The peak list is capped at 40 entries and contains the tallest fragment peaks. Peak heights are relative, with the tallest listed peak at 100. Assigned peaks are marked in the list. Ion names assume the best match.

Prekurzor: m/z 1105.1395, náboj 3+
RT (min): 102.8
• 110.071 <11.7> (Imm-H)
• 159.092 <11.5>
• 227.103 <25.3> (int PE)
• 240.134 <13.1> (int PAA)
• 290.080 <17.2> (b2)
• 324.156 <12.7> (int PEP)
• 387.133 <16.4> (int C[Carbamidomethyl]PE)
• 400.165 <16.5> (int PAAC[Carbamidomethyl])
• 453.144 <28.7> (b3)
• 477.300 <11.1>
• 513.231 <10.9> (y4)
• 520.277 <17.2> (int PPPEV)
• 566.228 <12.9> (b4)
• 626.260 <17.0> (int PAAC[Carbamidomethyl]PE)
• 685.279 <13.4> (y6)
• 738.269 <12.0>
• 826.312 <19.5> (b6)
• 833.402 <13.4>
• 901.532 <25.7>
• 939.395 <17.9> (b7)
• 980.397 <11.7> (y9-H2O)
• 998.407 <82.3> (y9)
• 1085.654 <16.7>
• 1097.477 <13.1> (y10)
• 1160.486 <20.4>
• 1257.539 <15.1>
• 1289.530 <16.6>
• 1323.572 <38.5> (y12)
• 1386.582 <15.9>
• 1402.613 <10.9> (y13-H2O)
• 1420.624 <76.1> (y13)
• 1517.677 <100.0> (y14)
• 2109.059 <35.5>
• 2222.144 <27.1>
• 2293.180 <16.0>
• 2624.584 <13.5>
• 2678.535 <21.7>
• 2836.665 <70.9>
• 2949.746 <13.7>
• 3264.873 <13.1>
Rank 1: C[Carbamidomethyl]EYLMELMTPAAC[Carbamidomethyl]PEPPPEVPTDGDHDEL [very likely]
PTMs: carbamidomethylation on C1 and carbamidomethylation on C13; Monoisotopic mass: 3312.3971 Da; Precursor error: -0.1 ppm; Share of listed intensity explained: 61%; Bond coverage: 12 of 28; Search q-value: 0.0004; Species: Rattus norvegicus; Residues whose order the peaks leave open: C1-E2, M5-E6, M8-E15, P18-E19, P21-D23, G24-D25, H26-L29

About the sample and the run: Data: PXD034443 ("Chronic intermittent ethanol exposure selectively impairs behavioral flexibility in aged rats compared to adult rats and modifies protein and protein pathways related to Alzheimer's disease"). The sample was obtained from Rattus norvegicus. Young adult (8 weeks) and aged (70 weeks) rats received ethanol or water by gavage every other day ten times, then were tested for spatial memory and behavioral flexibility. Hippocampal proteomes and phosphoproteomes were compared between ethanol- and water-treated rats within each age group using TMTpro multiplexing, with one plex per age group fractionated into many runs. Sample conditions: material: hippocampus; time: young adult (8 weeks old at start); tmt mix: ethanol gavage and water gavage rats; fraction: 6. Enzymatic digestion was performed using trypsin. Spectra from Q Exactive HF.